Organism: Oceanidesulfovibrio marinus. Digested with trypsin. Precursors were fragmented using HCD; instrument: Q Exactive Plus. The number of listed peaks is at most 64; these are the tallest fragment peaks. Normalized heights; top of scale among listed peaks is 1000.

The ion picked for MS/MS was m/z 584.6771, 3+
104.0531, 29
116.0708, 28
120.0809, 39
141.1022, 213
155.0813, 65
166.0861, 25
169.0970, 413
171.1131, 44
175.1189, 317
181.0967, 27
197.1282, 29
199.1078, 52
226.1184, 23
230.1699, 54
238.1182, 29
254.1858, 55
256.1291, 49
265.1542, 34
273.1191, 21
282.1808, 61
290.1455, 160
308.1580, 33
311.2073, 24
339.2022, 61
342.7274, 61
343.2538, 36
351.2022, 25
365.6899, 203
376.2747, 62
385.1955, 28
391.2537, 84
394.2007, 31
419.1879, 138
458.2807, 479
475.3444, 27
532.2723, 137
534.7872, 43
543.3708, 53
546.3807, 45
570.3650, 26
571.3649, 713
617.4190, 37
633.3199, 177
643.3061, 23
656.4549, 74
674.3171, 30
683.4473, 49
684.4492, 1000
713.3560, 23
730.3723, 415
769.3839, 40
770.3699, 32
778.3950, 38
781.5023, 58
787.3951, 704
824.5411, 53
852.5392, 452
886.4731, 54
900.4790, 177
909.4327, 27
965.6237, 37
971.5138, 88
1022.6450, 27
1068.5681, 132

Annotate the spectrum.
175.1189 is y1, 290.1455 is y2, 419.1879 is y3, 532.2723 is y4, 633.3199 is y5, 730.3723 is y6, 365.6899 is y6(2+), 787.3951 is y7, 394.2007 is y7(2+), 900.4790 is y8, 971.5138 is y9, 1068.5681 is y10, 534.7872 is y10(2+), 343.2538 is b1, 458.2807 is b2, 571.3649 is b3, 684.4492 is b4, 781.5023 is b5, 852.5392 is b6, 965.6237 is b7, 1022.6450 is b8, 273.1191 is y2-17, 308.1580 is y5-18(2+), 769.3839 is y7-18, 770.3699 is y7-17, 385.1955 is y7-18(2+), 543.3708 is a3, 656.4549 is a4, 824.5411 is a6, 141.1022 is int(PA-28), 155.0813 is int(GP), 169.0970 is int(PA), 171.1131 is int(IG), 181.0967 is int(PT-18), 199.1078 is int(PT), 238.1182 is int(GPT-18), 256.1291 is int(GPT), 282.1808 is int(LPA), 339.2022 is int(PAIG), 230.1699 is whole tag

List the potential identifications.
{"(tmt)-LDILPAIGPTIEDR": "almost certain, 99%"}

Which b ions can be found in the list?
b1, b2, b3, b4, b5, b6, b7 and b8.

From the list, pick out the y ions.
y1, y2, y3, y4, y5, y6, y7, y8, y9 and y10.